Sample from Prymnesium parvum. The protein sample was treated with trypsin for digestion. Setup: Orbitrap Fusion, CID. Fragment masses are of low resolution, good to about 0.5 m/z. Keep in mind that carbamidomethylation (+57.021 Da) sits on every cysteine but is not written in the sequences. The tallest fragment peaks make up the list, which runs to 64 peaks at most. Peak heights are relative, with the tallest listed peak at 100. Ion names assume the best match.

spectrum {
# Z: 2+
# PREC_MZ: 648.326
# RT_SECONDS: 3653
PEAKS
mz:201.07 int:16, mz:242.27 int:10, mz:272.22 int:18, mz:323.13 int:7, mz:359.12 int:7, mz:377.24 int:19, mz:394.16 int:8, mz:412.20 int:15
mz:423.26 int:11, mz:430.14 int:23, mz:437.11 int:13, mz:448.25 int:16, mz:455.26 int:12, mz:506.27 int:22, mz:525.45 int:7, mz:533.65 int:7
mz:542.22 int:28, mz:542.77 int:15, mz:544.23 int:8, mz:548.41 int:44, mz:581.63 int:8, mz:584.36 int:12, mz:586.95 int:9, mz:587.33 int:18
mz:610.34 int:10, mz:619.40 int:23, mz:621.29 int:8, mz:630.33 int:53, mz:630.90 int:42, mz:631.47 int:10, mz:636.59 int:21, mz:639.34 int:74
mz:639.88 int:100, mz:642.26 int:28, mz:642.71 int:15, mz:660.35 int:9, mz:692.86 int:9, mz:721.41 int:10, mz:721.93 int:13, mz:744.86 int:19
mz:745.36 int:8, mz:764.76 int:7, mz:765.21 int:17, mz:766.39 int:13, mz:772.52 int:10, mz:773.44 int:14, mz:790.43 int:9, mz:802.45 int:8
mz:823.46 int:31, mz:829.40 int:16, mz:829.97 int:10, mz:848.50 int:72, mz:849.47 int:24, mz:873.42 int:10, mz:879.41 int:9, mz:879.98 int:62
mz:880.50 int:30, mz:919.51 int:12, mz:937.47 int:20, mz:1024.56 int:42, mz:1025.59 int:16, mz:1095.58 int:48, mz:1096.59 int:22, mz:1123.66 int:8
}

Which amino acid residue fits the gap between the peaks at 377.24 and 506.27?
The gap comes to 129.03. The residue that fits is glutamate (E), residue mass 129.04.

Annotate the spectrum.
y3 at 377.24, y4 at 506.27, y5 at 619.40, y7 at 823.46, y8 at 937.47, y9 at 1024.56, y10 at 1095.58, y10++ at 548.41, b2 at 201.07, b3 at 272.22, b8 at 790.43, b9 at 919.51, b5-H2O at 455.26, b7-NH3 at 660.35, b8-H2O at 772.52, b8-NH3 at 773.44, prec-H2O++ at 639.34, y9 isotope at 1025.59, y10 isotope at 1096.59

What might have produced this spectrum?
SLASNGFIETEK, very strong

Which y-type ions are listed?
y3, y4, y5, y7, y8, y9 and y10.

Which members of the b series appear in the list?
b2, b3, b8 and b9.

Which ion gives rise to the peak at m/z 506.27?
At m/z 506.27: y4, corresponding to the last 4 residues (ETEK), charge 1+.

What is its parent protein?
phenylalanine--tRNA ligase (AB1Y20_001327, A0AB34KAJ1), residues 123 to 134.